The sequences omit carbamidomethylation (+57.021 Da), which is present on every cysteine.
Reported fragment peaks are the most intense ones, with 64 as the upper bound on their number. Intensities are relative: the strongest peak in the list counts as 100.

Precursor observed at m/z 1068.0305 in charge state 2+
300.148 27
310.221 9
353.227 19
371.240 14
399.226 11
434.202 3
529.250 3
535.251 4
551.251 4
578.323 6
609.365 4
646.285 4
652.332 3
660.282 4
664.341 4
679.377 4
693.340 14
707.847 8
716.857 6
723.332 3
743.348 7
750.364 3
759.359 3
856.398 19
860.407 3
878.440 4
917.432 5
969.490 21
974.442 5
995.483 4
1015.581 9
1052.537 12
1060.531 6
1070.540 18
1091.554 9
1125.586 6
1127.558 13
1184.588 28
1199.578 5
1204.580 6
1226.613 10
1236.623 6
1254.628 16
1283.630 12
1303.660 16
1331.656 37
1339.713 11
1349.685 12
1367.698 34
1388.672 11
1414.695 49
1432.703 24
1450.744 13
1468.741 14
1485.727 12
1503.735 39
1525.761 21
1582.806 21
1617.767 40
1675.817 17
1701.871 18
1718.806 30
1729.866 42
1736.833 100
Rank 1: ELGVPIVMHDYLTGGFTANT
Confidence in the match: very likely, 90%
Modified residues: none
Chemical formula: C96H147N23O30S
Calculated monoisotopic mass: 2134.0405 Da
Mass error: +2.8 ppm
Cleavages seen: 9 of 19
Cleavage: one end was not made by the enzyme
Residues whose order the peaks leave open: E1-V4, P5-I6, V7-D10, T17-T20
Peak labels: 399.226 b(4)+ | 434.202 int. FTAN | 535.251 y(5)-H2O+ | 609.365 b(6)+ | 693.340 int. PIVMHD | 860.407 y(16)-NH3++ | 1091.554 b(10)+ | 1236.623 b(11)-H2O+ | 1254.628 b(11)+ | 1339.713 a(12)+ | 1349.685 b(12)-H2O+ | 1367.698 b(12)+ | 1450.744 b(13)-H2O+ | 1468.741 b(13)+ | 1525.761 b(14)+ | 1582.806 b(15)+ | 1701.871 a(16)+ | 1718.806 y(16)-H2O+ | 1729.866 b(16)+ | 1736.833 y(16)+

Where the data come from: Species sampled: Arabidopsis thaliana. The sample: strain: Col-0; time: 2.5 weeks growth; medium: soil, 16 hour photoperiod. Cleavage enzyme: trypsin. Acquisition was done on Q Exactive.